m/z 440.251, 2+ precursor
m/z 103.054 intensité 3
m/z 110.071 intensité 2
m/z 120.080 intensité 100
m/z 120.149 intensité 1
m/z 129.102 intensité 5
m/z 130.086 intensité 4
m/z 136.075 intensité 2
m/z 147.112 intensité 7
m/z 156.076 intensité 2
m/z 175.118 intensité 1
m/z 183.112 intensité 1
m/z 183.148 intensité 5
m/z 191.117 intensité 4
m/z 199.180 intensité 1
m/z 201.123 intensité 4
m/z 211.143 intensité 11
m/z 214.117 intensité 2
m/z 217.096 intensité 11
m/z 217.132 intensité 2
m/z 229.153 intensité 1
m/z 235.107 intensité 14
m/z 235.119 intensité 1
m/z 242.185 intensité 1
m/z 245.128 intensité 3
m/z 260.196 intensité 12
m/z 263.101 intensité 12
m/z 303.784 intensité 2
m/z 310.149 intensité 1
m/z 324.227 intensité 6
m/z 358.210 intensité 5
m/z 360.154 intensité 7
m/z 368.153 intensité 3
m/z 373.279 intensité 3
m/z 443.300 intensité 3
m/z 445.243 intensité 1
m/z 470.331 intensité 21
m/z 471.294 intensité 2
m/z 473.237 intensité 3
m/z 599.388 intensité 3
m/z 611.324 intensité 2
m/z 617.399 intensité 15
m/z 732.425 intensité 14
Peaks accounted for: 120.080 (imm(F)), 129.102 (y1-H2O+), 130.086 (y1-NH3+), 147.112 (y1+), 183.148 (internal PL-CO), 211.143 (internal PL), 217.132 (internal FP-CO), 235.107 (a2+), 242.185 (y2-H2O+), 245.128 (internal FP), 260.196 (y2+), 263.101 (b2+), 324.227 (internal PLL), 358.210 (internal FPL), 360.154 (internal DFP), 373.279 (y3+), 470.331 (y4+), 471.294 (internal FPLL), 473.237 (internal DFPL), 617.399 (y5+), 732.425 (y6+)
Interpretation: FDFPLLK - firm
Modifications: none
Molecular formula: C45H66N8O10
Matched intensity: 83%
Neutral mass: 878.487 Da

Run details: Sample species: Actinia fragacea. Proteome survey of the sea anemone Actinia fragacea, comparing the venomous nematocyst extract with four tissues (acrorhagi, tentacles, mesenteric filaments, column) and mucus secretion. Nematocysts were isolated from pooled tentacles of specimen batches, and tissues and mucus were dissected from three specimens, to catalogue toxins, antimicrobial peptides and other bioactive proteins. Peptides were produced with trypsin as the protease. Mass spectrometer: Q Exactive HF. Fragmentation method: HCD.